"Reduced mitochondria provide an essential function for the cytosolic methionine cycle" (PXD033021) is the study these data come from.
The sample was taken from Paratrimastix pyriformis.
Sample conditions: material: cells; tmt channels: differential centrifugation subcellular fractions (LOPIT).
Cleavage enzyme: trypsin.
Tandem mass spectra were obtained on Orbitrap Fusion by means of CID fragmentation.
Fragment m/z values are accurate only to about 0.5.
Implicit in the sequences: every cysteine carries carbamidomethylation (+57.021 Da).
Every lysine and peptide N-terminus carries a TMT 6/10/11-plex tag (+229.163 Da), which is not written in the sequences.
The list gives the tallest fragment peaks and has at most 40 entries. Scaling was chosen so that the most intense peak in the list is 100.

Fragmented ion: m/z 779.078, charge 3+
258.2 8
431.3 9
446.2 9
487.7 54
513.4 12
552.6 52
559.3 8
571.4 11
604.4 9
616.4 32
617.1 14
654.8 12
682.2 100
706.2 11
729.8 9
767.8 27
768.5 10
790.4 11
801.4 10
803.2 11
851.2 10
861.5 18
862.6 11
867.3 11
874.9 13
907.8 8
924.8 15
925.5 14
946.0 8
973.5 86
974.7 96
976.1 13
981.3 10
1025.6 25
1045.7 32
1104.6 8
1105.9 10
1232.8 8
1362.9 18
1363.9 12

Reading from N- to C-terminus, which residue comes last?
Residue: arginine (R).

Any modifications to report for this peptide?
Yes. On the peptide: oxidation on M14.

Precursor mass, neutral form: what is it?
2334.212 Da; that is (m/z − 1.00728) times 3.

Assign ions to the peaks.
446.2,y4
559.3,y5 +I
706.2,y6 +M[Oxidation]
973.5,y9 +PGL
487.7,y9^2+
1104.6,y10 +M
1232.8,y11 +Q
617.1,y11^2+
604.4,b4
790.4,b5 +W
861.5,b6 +A
431.3,b6^2+
616.4,b9^2+ +IEQ
1362.9,b10 +M
682.2,b10^2+
946.0,b15^2+
801.4,y7-18
907.8,y16-17^2+
552.6,y10^2+ or b8^2+
862.6,b6 iso1
1363.9,b10 iso1

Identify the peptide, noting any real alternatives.
AGFVWAIEQMPGLM[Oxidation]IGVDR 0.99